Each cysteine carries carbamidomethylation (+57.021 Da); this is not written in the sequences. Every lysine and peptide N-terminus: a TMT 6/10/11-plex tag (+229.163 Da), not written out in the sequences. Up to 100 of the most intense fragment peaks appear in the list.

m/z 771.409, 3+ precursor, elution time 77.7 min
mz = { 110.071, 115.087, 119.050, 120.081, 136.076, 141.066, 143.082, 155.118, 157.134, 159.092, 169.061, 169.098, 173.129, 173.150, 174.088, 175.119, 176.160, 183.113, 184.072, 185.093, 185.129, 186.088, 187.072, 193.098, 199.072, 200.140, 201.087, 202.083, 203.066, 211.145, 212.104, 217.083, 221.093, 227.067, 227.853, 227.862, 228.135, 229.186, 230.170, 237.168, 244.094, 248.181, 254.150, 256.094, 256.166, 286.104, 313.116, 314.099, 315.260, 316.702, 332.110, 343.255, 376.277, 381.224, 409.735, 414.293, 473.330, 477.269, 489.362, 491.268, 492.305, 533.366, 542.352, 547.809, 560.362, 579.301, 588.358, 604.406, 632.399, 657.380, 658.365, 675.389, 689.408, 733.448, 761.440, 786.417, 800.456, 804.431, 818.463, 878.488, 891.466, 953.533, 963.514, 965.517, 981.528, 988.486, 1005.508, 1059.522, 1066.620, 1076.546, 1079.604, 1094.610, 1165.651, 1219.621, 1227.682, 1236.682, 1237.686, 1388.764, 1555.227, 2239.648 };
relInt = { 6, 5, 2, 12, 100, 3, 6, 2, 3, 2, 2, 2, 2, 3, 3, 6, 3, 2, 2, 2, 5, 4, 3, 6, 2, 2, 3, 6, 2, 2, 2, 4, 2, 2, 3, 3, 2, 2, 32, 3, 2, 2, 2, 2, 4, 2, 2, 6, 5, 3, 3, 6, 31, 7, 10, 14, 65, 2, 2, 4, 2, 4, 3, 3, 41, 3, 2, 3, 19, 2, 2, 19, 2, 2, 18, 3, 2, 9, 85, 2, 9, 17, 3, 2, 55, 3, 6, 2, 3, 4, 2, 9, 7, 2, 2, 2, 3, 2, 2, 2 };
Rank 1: IAFAEGYLAAANSEDSPK
Certainty: secure
Modifications: only the fixed ones; Chemical formula: C98[13C]8H164N22[15N]2O33; Calculated monoisotopic mass: 2311.2102 Da; Source protein: ATP-dependent zinc metalloprotease YME1L (YME1L, F3YDF1); Location: 230-247; Observed mass: 2311.205 Da; Residues the ladder does not order: F3-A4
Interpreted peaks: internal AA-28 = 115.087, imm(F) = 120.081, imm(Y) = 136.076, internal AA = 143.082, internal LA-28 = 157.134, internal EG-18 = 169.061, internal NS-28 = 174.088, internal NS-18 = 184.072, internal SP = 185.093, internal LA = 185.129, internal AN = 186.088, internal EG = 187.072, internal GY-28 = 193.098, internal SE-18 = 199.072, internal AE = 201.087, internal NS = 202.083, internal DS = 203.066, internal SE = 217.083, internal GY = 221.093, whole tag = 230.170, y2^2 = 237.168, internal LAA = 256.166, internal SED-18 = 314.099, a1 = 315.260, internal SED = 332.110, b1 = 343.255, y1 = 376.277, b2 = 414.293, y2 = 473.330, a3 = 533.366, y3-18 = 542.352, y3 = 560.362, a4 = 604.406, b4 = 632.399, y4-18 = 657.380, y4-17 = 658.365, y4 = 675.389, a5 = 733.448, b5 = 761.440, y5-18 = 786.417, b6-18 = 800.456, y5 = 804.431, b6 = 818.463, y6 = 891.466, a7 = 953.533, b7-18 = 963.514, b7 = 981.528, y7-17 = 988.486, y7 = 1005.508, y8-17 = 1059.522, a8 = 1066.620, y8 = 1076.546, b8 = 1094.610, b9 = 1165.651, b10 = 1236.682

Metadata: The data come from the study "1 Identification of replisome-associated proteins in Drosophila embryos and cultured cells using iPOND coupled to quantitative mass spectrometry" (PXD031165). The sample material stems from Drosophila melanogaster. Recorded for this sample: extract: iPOND streptavidin pull-down of EdU-labelled nascent chromatin; multiplexed conditions: EdU pulse and thymidine chase replicates. The sample was digested using trypsin. Spectra were acquired by HCD fragmentation.